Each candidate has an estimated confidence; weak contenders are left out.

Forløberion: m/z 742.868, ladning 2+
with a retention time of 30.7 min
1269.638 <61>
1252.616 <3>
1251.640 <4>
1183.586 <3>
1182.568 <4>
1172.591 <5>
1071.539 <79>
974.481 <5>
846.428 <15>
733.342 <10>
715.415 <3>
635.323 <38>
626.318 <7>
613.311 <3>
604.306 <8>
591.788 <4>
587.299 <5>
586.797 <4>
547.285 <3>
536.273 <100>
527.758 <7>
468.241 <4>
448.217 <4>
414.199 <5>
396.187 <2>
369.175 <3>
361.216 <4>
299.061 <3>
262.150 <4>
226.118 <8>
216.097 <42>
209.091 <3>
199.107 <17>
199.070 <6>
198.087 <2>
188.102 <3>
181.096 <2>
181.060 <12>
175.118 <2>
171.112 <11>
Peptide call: SQPTPQLENEVSR
Match confidence: near certain, 99%
Chemical formula: C61H101N19O24
Theoretical neutral mass: 1483.7267 Da
Bond coverage: 10 of 12
Source protein: UNC5C-like protein (UNC5CL, Q8IV45)
Position in protein: 54-66
Taxon: Homo sapiens
Precursor neutral mass: 1483.721 Da
Stretches of unproven order: S1-Q2, N9-E10
Matched peaks: y1 at 175.118; y2 at 262.150; y3 at 361.216; y5 at 604.306; y6 at 733.342; y7 at 846.428; y8 at 974.481; y9 at 1071.539; y9^2 at 536.273; y10 at 1172.591; y10^2 at 586.797; y11 at 1269.638; y11^2 at 635.323; b2 at 216.097; b4 at 414.199; y9-NH3^2 at 527.758; y11-NH3 at 1252.616; y11-H2O^2 at 626.318; b2-H2O at 198.087; b2-NH3 at 199.070; b4-H2O at 396.187; a2 at 188.102; internal-PT-CO at 171.112; internal-PT-H2O at 181.096; internal-PT at 199.107; internal-QP at 226.118; internal-PQLE at 468.241; y10^2 13C at 587.299

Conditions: Taxonomy: Homo sapiens. For these spectra the fragmentation method was HCD.